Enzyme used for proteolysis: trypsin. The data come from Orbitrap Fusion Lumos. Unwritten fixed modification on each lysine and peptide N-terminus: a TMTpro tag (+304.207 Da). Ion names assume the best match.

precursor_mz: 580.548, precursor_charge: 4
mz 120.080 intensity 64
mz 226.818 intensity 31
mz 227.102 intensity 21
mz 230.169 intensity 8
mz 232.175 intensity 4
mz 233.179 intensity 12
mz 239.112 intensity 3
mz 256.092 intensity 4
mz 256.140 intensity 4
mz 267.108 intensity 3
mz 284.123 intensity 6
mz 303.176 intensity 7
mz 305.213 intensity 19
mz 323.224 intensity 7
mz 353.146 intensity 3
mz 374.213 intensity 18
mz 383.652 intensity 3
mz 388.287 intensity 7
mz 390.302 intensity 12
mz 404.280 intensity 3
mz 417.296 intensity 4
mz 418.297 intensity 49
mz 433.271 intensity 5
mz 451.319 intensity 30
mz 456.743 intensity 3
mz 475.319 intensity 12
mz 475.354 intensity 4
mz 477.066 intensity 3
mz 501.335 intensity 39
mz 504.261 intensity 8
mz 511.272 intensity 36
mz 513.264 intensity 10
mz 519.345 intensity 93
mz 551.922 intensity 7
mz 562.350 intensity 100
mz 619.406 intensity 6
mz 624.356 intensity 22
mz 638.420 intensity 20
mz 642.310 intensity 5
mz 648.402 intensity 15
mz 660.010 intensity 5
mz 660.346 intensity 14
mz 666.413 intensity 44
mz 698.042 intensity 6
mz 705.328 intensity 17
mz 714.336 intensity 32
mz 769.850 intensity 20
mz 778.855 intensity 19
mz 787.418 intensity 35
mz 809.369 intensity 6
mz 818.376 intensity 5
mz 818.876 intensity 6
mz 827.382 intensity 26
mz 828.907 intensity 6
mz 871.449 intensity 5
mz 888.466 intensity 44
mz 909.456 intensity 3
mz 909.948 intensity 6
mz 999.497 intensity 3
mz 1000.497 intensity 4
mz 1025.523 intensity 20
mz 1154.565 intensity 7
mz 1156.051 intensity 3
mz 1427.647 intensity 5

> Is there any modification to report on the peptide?
None to report.

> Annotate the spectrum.
120.080 imm(F), 227.102 PE internal, 239.112 HT internal, 256.140 y_4(2+), 267.108 EH internal, 284.123 PEG internal, 303.176 y_2, 305.213 intact tag, 374.213 y_3, 390.302 a_1, 418.297 b_1, 501.335 b_2-18, 504.261 y_8-18(2+), 511.272 y_4, 513.264 y_8(2+), 519.345 b_2, 551.922 y_14(3+), 624.356 y_5, 638.420 a_3, 642.310 y_10(2+), 648.402 b_3-18, 666.413 b_3, 705.328 y_12-18(2+), 714.336 y_12(2+), 769.850 y_13-18(2+), 778.855 y_13(2+), 787.418 y_6, 818.376 y_14-18(2+), 818.876 y_14-18(2+) iso1, 827.382 y_14(2+), 888.466 y_7, 1025.523 y_8, 1154.565 y_9

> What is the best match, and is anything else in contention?
ITFPEGSEEHTYLHAQR 0.99

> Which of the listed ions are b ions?
b1, b2 and b3.